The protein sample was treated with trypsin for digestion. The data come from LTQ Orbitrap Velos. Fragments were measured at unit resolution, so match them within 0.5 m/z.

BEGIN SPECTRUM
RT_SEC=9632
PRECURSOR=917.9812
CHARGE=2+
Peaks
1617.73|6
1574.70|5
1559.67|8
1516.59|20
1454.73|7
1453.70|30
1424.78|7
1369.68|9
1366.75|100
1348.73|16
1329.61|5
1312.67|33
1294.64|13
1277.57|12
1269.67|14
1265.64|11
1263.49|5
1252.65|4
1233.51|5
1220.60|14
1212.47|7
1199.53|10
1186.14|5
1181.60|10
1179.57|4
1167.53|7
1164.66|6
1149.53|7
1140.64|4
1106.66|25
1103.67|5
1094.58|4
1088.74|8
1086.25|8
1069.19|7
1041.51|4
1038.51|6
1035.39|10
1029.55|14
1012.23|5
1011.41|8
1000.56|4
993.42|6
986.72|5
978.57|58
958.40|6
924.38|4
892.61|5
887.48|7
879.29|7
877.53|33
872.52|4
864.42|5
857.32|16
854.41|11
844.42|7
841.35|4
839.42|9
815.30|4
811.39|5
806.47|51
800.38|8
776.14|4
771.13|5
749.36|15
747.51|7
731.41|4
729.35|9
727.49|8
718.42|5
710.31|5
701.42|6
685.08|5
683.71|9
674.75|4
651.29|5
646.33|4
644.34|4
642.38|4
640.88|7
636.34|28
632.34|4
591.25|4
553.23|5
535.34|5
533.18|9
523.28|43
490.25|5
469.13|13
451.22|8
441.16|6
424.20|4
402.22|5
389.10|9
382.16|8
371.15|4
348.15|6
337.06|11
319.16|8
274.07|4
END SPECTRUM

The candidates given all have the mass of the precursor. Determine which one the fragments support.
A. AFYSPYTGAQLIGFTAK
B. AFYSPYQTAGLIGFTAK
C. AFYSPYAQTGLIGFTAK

Select B (AFYSPYQTAGLIGFTAK).

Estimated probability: 99%
Peak labels:
m/z 319.16: y_3
m/z 382.16: b_3
m/z 441.16: a_4
m/z 451.22: b_4-18
m/z 469.13: b_4
m/z 523.28: y_5
m/z 636.34: y_6
m/z 683.71: y_13^2
m/z 727.49: y_14^2
m/z 729.35: b_6
m/z 731.41: y_7-18
m/z 749.36: y_7
m/z 806.47: y_8
m/z 839.42: b_7-18
m/z 857.32: b_7
m/z 877.53: y_9
m/z 958.40: b_8
m/z 978.57: y_10
m/z 1011.41: b_9-18
m/z 1012.23: b_9-18 isotope
m/z 1029.55: b_9
m/z 1106.66: y_11
m/z 1181.60: b_11-18
m/z 1199.53: b_11
m/z 1252.65: y_12-17
m/z 1269.67: y_12
m/z 1294.64: b_12-18
m/z 1312.67: b_12
m/z 1348.73: y_13-18
m/z 1366.75: y_13
m/z 1369.68: b_13
m/z 1453.70: y_14
m/z 1454.73: y_14 isotope
m/z 1516.59: b_14
m/z 1617.73: b_15